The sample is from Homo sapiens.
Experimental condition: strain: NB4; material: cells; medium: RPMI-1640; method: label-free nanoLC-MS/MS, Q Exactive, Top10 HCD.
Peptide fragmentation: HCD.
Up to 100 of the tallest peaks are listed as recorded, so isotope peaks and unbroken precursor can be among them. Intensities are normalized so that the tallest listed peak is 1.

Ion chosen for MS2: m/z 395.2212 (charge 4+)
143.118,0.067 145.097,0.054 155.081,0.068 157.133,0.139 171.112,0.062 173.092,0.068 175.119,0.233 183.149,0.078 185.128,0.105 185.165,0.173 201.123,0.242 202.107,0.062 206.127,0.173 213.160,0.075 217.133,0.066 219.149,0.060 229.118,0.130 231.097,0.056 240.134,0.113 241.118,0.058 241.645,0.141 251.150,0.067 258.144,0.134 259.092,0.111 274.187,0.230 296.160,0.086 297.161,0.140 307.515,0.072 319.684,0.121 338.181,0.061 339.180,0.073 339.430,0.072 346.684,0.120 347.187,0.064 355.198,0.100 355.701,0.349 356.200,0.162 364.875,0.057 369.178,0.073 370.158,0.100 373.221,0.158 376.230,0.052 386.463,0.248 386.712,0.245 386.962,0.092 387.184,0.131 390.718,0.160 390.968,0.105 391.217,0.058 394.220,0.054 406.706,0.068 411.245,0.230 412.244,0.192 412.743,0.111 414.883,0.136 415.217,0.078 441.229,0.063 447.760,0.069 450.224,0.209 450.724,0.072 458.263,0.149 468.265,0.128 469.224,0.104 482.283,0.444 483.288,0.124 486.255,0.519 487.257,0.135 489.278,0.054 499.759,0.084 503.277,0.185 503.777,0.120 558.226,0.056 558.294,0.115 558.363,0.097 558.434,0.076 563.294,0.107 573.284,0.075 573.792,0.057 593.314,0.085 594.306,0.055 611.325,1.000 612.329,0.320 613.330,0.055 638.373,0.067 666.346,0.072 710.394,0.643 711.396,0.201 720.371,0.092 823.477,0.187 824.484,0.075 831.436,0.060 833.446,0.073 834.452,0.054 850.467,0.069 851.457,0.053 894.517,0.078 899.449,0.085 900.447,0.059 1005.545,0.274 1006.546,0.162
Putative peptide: KEEVPTALVEAHVR
ID confidence: confident
Elemental formula: C69H116N20O22; Monoisotopic mass: 1576.8573 Da; Error: -1.0 ppm; Intensity explained: 62%; Backbone bonds with an ion: 11 of 13; Source protein: SWI/SNF complex subunit SMARCC2 (SMARCC2, Q8TAQ2); Organism: Homo sapiens; Neutral mass: 1576.856 Da
Peak assignments:
m/z 145.097: internal TA-CO
m/z 155.081: internal TA-H2O
m/z 157.133: internal AL-CO
m/z 173.092: internal TA
m/z 175.119: y1
m/z 185.128: internal AL
m/z 185.165: internal LV-CO
m/z 201.123: internal EV-CO
m/z 206.127: y3++
m/z 213.160: internal LV
m/z 229.118: internal EV
m/z 231.097: internal EE-CO
m/z 240.134: b2-H2O
m/z 241.118: b2-NH3
m/z 241.645: y4++
m/z 258.144: b2
m/z 259.092: internal EE
m/z 274.187: y2
m/z 297.161: y5-H2O++
m/z 355.701: y6++
m/z 356.200: y6++ 13C
m/z 364.875: y10+++
m/z 369.178: b3-H2O
m/z 370.158: b3-NH3
m/z 387.184: b3
m/z 390.718: parent-H2O++++
m/z 390.968: parent-NH3++++
m/z 391.217: parent-NH3++++ 13C
m/z 411.245: y3
m/z 447.760: y8++
m/z 458.263: a4
m/z 469.224: b4-NH3
m/z 482.283: y4
m/z 483.288: y4 13C
m/z 486.255: b4
m/z 487.257: b4 13C
m/z 489.278: y9-H2O++
m/z 593.314: y5-H2O
m/z 611.325: y5
m/z 612.329: y5 13C
m/z 613.330: y5 13C2
m/z 666.346: b6-H2O
m/z 710.394: y6
m/z 711.396: y6 13C
m/z 823.477: y7
m/z 824.484: y7 13C
m/z 850.467: b8-H2O
m/z 851.457: b8-NH3
m/z 894.517: y8